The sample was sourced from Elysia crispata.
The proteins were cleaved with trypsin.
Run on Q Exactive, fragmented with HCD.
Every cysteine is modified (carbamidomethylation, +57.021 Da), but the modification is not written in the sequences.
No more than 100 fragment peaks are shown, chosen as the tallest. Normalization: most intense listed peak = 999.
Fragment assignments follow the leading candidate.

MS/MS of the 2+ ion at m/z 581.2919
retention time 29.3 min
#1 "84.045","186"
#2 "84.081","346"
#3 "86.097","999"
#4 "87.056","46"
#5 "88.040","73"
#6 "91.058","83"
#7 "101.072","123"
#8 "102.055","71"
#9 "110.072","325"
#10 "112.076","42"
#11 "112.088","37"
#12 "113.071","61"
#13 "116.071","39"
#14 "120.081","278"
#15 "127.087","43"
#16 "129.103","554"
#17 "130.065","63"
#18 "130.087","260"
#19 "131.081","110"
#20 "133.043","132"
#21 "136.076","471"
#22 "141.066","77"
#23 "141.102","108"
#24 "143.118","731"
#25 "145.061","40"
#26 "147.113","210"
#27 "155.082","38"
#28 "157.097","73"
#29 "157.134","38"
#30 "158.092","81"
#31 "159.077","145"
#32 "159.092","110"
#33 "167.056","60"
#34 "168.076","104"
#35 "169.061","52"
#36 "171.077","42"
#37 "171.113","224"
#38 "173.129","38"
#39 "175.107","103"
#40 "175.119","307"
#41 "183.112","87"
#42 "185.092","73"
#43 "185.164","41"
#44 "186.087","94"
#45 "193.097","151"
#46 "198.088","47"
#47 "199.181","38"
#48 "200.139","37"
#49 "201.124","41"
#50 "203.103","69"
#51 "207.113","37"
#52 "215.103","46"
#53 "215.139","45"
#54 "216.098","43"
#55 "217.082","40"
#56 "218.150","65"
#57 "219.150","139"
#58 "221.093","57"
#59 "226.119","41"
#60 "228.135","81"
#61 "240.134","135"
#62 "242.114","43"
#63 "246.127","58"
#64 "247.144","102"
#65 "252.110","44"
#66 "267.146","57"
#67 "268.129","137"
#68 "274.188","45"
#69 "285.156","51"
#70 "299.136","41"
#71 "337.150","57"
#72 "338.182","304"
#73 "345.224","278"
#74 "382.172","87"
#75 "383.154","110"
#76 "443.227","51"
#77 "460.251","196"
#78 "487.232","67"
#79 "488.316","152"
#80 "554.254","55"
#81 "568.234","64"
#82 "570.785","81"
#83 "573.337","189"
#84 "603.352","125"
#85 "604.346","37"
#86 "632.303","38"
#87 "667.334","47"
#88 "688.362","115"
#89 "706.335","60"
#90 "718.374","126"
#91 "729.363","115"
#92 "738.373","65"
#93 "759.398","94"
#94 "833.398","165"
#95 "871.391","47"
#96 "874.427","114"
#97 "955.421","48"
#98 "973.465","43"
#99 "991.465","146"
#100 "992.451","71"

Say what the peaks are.
175.119 is y1 +R | 274.188 is y2 +V | 488.316 is y4 +TL | 603.352 is y5 +D | 718.374 is y6 +D | 833.398 is y7 +D | 991.465 is y9 +GT | 171.113 is b2 +GL | 228.135 is b3 +G | 158.092 is y1-NH3 | 973.465 is y9-H2O | 487.232 is y9-H2O 2+ | 143.118 is a2 | 200.139 is a3 | 86.097 is imm L/I | 88.040 is imm D | 112.088 is imm R-NH3

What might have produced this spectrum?
GLGTDDDTLVR
Match confidence: high

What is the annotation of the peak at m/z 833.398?
Peak m/z 833.398 -> y7: the last 7 residues (DDDTLVR), charge 1+.

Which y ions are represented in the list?
y1, y2, y4, y5, y6, y7 and y9.